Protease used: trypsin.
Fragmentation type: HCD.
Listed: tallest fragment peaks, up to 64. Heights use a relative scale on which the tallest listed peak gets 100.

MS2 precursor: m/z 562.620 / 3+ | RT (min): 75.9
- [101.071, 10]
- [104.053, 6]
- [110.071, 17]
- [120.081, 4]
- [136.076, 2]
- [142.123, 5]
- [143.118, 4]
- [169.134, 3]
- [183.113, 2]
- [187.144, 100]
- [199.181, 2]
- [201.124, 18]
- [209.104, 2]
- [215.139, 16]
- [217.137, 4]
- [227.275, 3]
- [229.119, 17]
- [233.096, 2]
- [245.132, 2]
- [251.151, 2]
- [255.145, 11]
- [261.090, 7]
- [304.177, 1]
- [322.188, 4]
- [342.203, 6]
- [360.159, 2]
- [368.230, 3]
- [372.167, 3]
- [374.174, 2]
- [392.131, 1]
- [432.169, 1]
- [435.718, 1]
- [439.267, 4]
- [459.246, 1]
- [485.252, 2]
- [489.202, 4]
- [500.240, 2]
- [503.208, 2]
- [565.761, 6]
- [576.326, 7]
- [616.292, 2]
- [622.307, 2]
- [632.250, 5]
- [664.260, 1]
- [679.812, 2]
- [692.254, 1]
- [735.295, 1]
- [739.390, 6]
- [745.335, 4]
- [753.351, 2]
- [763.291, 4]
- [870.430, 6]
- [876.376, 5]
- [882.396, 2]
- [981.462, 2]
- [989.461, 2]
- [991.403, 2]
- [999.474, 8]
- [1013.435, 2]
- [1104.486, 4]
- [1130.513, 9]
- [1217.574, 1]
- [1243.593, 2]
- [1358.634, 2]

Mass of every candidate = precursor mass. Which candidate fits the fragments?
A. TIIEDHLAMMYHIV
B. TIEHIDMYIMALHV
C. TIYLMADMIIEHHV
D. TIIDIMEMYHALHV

D - TIIDIMEMYHALHV. b and y ions matched: 4 for A, 5 for B, 2 for C and 16 for D.

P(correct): 99%
Ion assignments: 187.144: a(2); 201.124: int. ID-CO; 110.071: imm H; 229.119: int. ID; 215.139: b(2); 255.145: y(2); 1130.513: y(9); 999.474: y(8); 261.090: int. ME; 576.326: y(5); 342.203: int. IID; 739.390: y(6); 870.430: y(7); 104.053: imm M; 565.761: y(9)^2; 439.267: y(4); 217.137: int. IM-CO; 489.202: int. DIME; 322.188: int. HAL; 368.230: y(3); 372.167: int. YHA; 503.208: int. MYHA; 981.462: y(8)-H2O; 360.159: int. DIM; 500.240: y(8)^2; 136.076: imm Y; 622.307: y(10)^2; 1358.634: y(11); 374.174: int. IME; 1243.593: y(10); 679.812: y(11)^2; 233.096: int. ME-CO; 245.132: int. IM; 251.151: int. LH; 485.252: int. YHAL; 209.104: int. HA; 435.718: y(7)^2; 392.131: int. MEM; 432.169: int. MYH; 459.246: int. HALH